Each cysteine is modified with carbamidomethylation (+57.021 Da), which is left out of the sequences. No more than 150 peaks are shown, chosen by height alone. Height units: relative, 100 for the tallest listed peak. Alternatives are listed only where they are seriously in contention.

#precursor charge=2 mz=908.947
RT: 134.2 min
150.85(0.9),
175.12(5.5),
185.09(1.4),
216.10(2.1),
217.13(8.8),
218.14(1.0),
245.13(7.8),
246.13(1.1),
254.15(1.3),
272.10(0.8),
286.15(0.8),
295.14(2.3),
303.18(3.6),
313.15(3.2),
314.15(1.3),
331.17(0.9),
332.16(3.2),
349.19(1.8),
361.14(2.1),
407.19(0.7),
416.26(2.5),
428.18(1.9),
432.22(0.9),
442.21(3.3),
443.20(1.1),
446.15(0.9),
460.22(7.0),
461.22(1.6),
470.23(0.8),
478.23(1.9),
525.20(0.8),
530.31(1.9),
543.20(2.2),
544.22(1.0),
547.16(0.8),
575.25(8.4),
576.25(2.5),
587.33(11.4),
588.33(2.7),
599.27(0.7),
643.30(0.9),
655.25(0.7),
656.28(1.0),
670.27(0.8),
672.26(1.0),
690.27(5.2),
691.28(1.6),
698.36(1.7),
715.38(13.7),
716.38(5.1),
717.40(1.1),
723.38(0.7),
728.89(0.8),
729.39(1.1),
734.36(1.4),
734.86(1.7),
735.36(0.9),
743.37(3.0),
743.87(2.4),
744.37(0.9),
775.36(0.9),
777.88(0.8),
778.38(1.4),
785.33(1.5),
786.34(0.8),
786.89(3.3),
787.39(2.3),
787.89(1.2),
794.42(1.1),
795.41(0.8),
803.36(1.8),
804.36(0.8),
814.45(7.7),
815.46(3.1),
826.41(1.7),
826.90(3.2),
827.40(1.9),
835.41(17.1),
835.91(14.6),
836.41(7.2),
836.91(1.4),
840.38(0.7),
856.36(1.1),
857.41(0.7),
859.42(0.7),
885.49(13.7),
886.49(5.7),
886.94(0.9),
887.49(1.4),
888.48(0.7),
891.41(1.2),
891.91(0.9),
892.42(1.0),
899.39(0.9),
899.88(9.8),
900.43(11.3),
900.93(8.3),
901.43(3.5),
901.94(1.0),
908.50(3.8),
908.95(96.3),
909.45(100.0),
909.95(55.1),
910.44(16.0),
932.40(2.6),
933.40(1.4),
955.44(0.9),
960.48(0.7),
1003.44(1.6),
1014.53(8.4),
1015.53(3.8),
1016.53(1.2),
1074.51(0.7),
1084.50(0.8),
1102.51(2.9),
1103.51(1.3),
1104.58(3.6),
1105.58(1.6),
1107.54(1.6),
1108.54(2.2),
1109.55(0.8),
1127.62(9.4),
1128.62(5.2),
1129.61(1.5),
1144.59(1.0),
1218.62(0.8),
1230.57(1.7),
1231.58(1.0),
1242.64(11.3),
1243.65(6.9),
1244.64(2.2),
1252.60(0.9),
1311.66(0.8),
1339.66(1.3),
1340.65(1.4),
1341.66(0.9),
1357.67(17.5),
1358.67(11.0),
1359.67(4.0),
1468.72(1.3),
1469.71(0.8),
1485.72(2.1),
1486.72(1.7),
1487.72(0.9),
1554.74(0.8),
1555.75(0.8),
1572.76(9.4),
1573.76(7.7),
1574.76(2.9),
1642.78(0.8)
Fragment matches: 175.12 is y1; 185.09 is int PS; 216.10 is int SQ; 217.13 is a2; 218.14 is a2+i; 245.13 is b2; 246.13 is b2+i; 286.15 is y2-NH3; 295.14 is int PSQ-H2O; 303.18 is y2; 313.15 is int PSQ; 314.15 is int PSQ+i; 332.16 is b3; 416.26 is y3; 432.22 is a4; 442.21 is b4-H2O; 446.15 is int SQN[Deamidated]D; 460.22 is b4; 461.22 is b4+i; 530.31 is y4; 543.20 is int PSQN[Deamidated]D; 575.25 is b5; 576.25 is b5+i; 587.33 is y5; 588.33 is y5+i; 672.26 is b6-H2O; 690.27 is b6; 698.36 is y6-NH3; 715.38 is y6; 716.38 is y6+i; 734.36 is y13-H2O²⁺; 734.86 is y13-NH3²⁺; 735.36 is y13-NH3²⁺+i; 743.37 is y13²⁺; 743.87 is y13²⁺+i; 744.37 is y13²⁺+2i; 775.36 is a7; 777.88 is y14-H2O²⁺; 778.38 is y14-NH3²⁺; 786.89 is y14²⁺; 787.39 is y14²⁺+i; 787.89 is y14²⁺+2i; 803.36 is b7; 804.36 is b7+i; 814.45 is y7; 815.46 is y7+i; 826.41 is y15-H2O²⁺; 826.90 is y15-NH3²⁺; 827.40 is y15-NH3²⁺+i; 835.41 is y15²⁺; 835.91 is y15²⁺+i; 836.41 is y15²⁺+2i; 836.91 is y15²⁺+3i; 885.49 is y8; 886.49 is y8+i; 887.49 is y8+2i; 900.43 is precursor-NH3²⁺; 900.93 is precursor-NH3²⁺+i; 901.43 is precursor-NH3²⁺+2i; 908.95 is precursor²⁺; 909.45 is precursor²⁺+i; 909.95 is precursor²⁺+2i; 932.40 is b8; 933.40 is b8+i; 1003.44 is b9; 1014.53 is y9; 1015.53 is y9+i; 1074.51 is a10; 1084.50 is b10-H2O; 1102.51 is b10; 1103.51 is b10+i; 1127.62 is y10; 1128.62 is y10+i; 1129.61 is y10+2i; 1230.57 is b11; 1231.58 is b11+i; 1242.64 is y11; 1243.65 is y11+i; 1244.64 is y11+2i; 1339.66 is y12-H2O; 1340.65 is y12-NH3; 1341.66 is y12-NH3+i; 1357.67 is y12; 1358.67 is y12+i; 1359.67 is y12+2i; 1468.72 is y13-NH3; 1469.71 is y13-NH3+i; 1485.72 is y13; 1486.72 is y13+i; 1487.72 is y13+2i; 1554.74 is y14-H2O; 1555.75 is y14-H2O+i; 1572.76 is y14; 1573.76 is y14+i; 1574.76 is y14+2i; 1642.78 is b15
Interpretation: FPSQN[Deamidated]DLEAVQGNIQR
How sure: 0.99
Next best: none close
Modifications: deamidation on N5 | Calculated monoisotopic mass: 1815.8751 Da | Share of listed intensity explained: 88% | Bond coverage: 15 of 15 | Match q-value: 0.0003 | Observed mass: 1815.879 Da | Order not shown by the fragments: none

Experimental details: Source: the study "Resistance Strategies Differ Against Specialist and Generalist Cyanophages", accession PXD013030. Sample details: organism: Synechococcus; treatment: cyanophage infection. Proteolysis: trypsin. Mass spectrometer Q Exactive, fragmentation HCD.